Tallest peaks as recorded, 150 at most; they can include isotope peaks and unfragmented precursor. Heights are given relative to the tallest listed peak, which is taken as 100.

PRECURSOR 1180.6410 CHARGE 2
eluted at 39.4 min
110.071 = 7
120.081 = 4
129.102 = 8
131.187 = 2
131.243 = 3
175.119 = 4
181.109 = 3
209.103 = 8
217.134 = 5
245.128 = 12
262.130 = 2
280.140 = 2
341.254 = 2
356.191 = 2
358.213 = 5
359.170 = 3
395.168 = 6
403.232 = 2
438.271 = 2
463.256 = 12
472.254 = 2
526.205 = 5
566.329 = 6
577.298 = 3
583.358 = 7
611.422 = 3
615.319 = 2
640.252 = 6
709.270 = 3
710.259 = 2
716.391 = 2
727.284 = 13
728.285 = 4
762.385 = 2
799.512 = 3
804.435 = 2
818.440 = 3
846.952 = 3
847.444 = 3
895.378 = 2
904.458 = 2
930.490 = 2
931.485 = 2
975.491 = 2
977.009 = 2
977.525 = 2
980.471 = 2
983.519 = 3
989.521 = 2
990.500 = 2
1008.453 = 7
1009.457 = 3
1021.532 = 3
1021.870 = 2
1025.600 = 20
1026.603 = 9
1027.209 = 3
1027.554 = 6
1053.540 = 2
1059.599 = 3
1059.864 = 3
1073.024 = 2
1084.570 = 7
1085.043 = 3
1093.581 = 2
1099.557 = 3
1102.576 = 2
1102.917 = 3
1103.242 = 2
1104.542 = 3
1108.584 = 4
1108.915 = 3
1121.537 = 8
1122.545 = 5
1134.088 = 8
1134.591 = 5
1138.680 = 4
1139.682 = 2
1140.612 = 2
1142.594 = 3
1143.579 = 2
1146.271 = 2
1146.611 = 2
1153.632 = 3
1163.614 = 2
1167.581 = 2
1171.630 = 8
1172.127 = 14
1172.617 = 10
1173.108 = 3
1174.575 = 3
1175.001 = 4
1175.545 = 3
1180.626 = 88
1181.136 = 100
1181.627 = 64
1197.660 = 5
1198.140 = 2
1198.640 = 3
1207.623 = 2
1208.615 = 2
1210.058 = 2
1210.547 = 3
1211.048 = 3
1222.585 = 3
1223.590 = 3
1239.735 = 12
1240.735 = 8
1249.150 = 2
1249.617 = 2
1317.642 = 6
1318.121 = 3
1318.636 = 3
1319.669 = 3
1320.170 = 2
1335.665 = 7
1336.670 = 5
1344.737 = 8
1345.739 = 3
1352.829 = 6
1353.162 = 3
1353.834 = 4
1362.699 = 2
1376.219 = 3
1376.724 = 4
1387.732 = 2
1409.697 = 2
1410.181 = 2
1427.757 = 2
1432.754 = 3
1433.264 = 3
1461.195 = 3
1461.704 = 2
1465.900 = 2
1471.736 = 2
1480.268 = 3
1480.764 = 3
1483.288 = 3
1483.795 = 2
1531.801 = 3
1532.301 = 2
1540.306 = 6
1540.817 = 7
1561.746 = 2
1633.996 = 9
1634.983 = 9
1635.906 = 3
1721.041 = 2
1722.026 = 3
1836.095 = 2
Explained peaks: [(175.119, "y1 +R"), (611.422, "y5"), (799.512, "y7 +ST"), (1025.600, "y9 +PE"), (1138.680, "y10 +L"), (1239.735, "y11 +T"), (1352.829, "y12 +I"), (1465.900, "y13 +L"), (1633.996, "y15 +PA"), (1721.041, "y16 +S"), (209.103, "b2 +HA"), (280.140, "b3 +A"), (395.168, "b4 +D"), (526.205, "b5 +M"), (640.252, "b6 +N"), (727.284, "b7 +S"), (895.378, "b9 +PA"), (1008.453, "b10 +L"), (1121.537, "b11 +I"), (1222.585, "b12 +T"), (1335.665, "b13 +L"), (1432.754, "b14 +P"), (1093.581, "b21++"), (262.130, "b3-H2O"), (709.270, "b7-H2O"), (710.259, "b7-NH3"), (1317.642, "b13-H2O"), (1084.570, "b21-H2O++"), (181.109, "a2"), (1171.630, "p-H2O++"), (1172.127, "p-NH3++"), (110.071, "immonium H"), (728.285, "b7 iso1"), (1009.457, "b10 iso1"), (1026.603, "y9 iso1"), (1122.545, "b11 iso1"), (1139.682, "y10 iso1"), (1223.590, "b12 iso1"), (1240.735, "y11 iso1"), (1318.636, "b13-H2O iso1"), (1336.670, "b13 iso1"), (1353.834, "y12 iso1")]
Plausible peptides:
- HAADMNSPALITLPESTPLILR (secure)
Modifications: none
Molecular formula: C104H174N28O32S
Precursor error: +4.4 ppm
Backbone bonds with an ion: 15 of 21
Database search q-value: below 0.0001
From protein: TPR repeat-containing protein (Amuc_1776, B2UMN8)
Residues: 756-777
Species: Akkermansia muciniphila
Probably mixed in: KVLNQPATTMIFPGHGPYTNVKNELLTNPFIS, 3+, precursor 1181.28. Ions: b3 341.254, y4 463.256, y5 577.298, b5 583.358, b11 1197.660, b12 1344.737

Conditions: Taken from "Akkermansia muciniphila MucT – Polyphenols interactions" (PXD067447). Sample source (organism): Akkermansia muciniphila ATCC BAA-835. Conditions of this sample: strain: MucT (ATCC BAA-835); material: cells; medium: basal medium; treatment: vehicle control; time: 21 h. Proteins were subjected to digestion with trypsin. The mass spectrometer used was Orbitrap Exploris 480, with HCD as the fragmentation method.